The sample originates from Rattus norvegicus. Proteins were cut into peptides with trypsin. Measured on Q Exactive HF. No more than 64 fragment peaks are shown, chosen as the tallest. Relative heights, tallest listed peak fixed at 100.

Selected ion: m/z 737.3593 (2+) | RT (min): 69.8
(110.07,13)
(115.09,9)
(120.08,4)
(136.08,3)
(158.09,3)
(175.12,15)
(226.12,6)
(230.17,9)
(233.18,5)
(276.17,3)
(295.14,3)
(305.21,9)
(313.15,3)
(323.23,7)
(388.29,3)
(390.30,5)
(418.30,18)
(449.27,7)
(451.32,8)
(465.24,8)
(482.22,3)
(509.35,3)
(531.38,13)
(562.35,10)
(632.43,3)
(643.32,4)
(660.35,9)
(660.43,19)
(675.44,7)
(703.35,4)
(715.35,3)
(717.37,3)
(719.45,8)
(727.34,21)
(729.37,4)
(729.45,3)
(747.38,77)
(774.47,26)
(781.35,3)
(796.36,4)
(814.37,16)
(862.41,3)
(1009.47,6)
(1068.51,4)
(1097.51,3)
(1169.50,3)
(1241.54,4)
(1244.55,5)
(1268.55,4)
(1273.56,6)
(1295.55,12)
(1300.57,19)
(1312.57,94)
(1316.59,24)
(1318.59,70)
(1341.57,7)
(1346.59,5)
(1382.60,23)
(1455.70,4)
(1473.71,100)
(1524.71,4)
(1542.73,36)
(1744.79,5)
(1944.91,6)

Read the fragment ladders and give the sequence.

Precursor m/z = 737.3593, charge = 2+, neutral mass = 1472.704 Da.

The y series is read from the C-terminus and starts from water plus a proton (19.018):
y1 175.12: +156.10 = R
y2 276.17: +101.05 = T
y? 660.35: +384.18 = a gap of unknown composition
y? 747.38: +87.03 = S
y? 862.41: +115.03 = D
y? 1009.47: +147.06 = F
Last y -> MH+ (whole peptide): 464.24 = C(+57.02) with the terminal +304.21

Stepping through the b ions from the N-terminus, beginning from a proton (1.007):
b1 465.24: +464.23 = C(+57.02) with the terminal +304.21
b3 727.34: +262.10 = tentatively D + F, or M + M, order unknown
b4 814.37: +87.03 = S
b6 1097.51: +283.14 = tentatively P + W, order unknown
Final b -> MH+ less water: 358.19 = a gap of unknown composition

b 1097.51 plus y 276.17 differs from the neutral mass plus two protons by 101.04 = T

That gives [TMTpro]-C[Carbamidomethyl]FDS[gap 283.14]TTR; these steps do not settle the rest.

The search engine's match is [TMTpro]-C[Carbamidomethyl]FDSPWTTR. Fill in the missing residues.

Gap 283.14 -> PW (283.132)
The whole peptide comes to 1472.704 Da, against 1472.704 measured.

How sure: 0.99
Assigned peaks: F immonium at 120.08; y1-NH3 at 158.09; y1 at 175.12; y2 at 276.17; cleaved tag at 305.21; b1 at 465.24; y5-NH3 at 643.32; y5 at 660.35; b3 at 727.34; y6-H2O at 729.37; y6 at 747.38; b4-H2O at 796.36; b4 at 814.37; y7 at 862.41; y8 at 1009.47; b6 at 1097.51; prec at 1473.71